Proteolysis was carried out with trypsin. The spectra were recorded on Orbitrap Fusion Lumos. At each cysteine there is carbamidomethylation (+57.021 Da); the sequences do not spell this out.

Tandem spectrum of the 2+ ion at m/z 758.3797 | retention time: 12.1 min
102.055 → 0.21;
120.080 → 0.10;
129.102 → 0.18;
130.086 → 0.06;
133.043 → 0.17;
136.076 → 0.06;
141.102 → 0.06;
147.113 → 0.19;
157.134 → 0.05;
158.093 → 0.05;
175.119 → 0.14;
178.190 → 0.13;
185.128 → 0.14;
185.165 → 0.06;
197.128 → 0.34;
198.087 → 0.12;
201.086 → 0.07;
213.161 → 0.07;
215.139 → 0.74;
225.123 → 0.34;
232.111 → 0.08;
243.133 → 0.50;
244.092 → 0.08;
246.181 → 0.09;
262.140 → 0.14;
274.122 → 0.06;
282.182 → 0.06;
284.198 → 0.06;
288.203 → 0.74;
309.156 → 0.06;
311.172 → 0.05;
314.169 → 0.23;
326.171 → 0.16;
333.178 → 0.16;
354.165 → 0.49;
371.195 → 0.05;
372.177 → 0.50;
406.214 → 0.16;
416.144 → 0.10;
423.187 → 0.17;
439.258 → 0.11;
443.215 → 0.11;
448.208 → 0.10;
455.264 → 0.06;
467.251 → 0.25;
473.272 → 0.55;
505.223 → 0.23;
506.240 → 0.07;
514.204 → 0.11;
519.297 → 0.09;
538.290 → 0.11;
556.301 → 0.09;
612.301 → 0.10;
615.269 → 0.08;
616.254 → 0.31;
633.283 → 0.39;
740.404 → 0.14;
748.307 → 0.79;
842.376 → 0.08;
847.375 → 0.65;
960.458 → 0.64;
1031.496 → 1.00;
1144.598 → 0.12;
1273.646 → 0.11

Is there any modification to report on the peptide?
No, nothing to report.

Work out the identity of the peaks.
y1 +K at 147.113, y2 +D at 262.140, y3 +A at 333.178, y4 +D at 448.208, y5 +G at 505.223, y6 +Q at 633.283, y7 +D at 748.307, y8 +V at 847.375, y9 +L at 960.458, y10 +A at 1031.496, y11 +I at 1144.598, y12 +E at 1273.646, b2 +EL at 243.133, b3 +E at 372.177, b5 +IA at 556.301, y1-H2O at 129.102, y1-NH3 at 130.086, y6-H2O at 615.269, y6-NH3 at 616.254, b2-H2O at 225.123, b3-H2O at 354.165, b4-H2O at 467.251, b5-H2O at 538.290, a1 at 102.055, a2 at 215.139, int. IA-CO at 157.134, int. IA at 185.128, int. LV-CO at 185.165, int. LV at 213.161, int. DQ at 244.092, int. ALV at 284.198, int. EIA at 314.169, int. DQGD at 416.144

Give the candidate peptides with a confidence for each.
ELEIALVDQGDADK (99%)

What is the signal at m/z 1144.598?
Identity of m/z 1144.598: y11 - the last 11 residues (IALVDQGDADK), charge 1+.

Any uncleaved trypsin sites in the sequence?
Missed cleavages: none.